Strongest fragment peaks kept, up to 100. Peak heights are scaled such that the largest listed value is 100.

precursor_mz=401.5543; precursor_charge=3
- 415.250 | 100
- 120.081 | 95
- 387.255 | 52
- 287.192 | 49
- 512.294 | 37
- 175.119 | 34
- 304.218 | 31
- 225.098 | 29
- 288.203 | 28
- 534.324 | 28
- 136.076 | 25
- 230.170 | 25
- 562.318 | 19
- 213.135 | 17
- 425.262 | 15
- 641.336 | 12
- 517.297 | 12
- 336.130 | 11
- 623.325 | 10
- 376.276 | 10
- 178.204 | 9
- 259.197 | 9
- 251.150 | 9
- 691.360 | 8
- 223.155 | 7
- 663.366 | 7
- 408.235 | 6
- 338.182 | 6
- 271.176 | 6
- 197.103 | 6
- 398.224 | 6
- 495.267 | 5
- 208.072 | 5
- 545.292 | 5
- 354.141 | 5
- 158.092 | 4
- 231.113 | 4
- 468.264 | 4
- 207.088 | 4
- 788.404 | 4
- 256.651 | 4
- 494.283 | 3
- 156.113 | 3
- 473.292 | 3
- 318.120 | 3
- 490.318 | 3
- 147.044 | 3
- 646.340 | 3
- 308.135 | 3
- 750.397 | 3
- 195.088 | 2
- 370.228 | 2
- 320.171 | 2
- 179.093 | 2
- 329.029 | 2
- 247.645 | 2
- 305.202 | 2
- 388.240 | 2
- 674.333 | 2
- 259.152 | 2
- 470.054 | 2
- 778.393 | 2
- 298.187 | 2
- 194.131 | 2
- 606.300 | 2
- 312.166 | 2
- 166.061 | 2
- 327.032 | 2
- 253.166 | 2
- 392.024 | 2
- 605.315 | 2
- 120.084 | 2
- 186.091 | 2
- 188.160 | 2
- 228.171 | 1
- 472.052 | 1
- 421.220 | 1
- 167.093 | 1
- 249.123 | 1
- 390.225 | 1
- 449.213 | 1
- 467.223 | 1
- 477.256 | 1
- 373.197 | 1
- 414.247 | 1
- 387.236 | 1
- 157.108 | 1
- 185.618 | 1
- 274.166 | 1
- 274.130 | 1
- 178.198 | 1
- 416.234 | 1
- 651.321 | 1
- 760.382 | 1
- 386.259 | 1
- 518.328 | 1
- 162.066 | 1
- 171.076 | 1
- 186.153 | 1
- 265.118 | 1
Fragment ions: 175.119 y1, 288.203 y2, 425.262 y3, 213.135 y3^2, 512.294 y4, 256.651 y4^2, 641.336 y5, 788.404 y6, 287.192 b1, 415.250 b2, 562.318 b3, 691.360 b4, 778.393 b5, 157.108 y1-H2O, 158.092 y1-NH3, 271.176 y2-NH3, 408.235 y3-NH3, 494.283 y4-H2O, 495.267 y4-NH3, 247.645 y4-H2O^2, 623.325 y5-H2O, 312.166 y5-H2O^2, 398.224 b2-NH3, 545.292 b3-NH3, 674.333 b4-NH3, 760.382 b5-H2O, 259.197 a1, 387.255 a2, 534.324 a3, 663.366 a4, 750.397 a5, 197.103 SH-CO internal, 207.088 SH-H2O internal, 223.155 HL-CO internal, 225.098 SH internal, 251.150 HL internal, 320.171 SHL-H2O internal, 336.130 ESH-H2O internal, 338.182 SHL internal, 354.141 ESH internal, 467.223 ESHL internal, 120.081 Imm-F, 230.170 intact tag
Possible sequences:
  (+229.16)-GQFESHLR (0.99)
Chemical formula: C50[13C]4H84N15[15N]O15
Calculated monoisotopic mass: 1201.6407 Da
Matched intensity: 79%
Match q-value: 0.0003
Observed mass: 1201.641 Da
Order not fixed by the main ion series: none

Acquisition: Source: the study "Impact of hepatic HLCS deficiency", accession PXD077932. Taxonomy: Mus musculus. Sample conditions: run type: fraction series; material: liver; genotype: Hlcs floxed; time: 24 h fasted; tmt mix: eGFP-injected control and iCre-injected Hlcs liver knockout; fraction: 18. Digestion was done with trypsin. Fragment spectra were generated by HCD and measured on Orbitrap Fusion Lumos.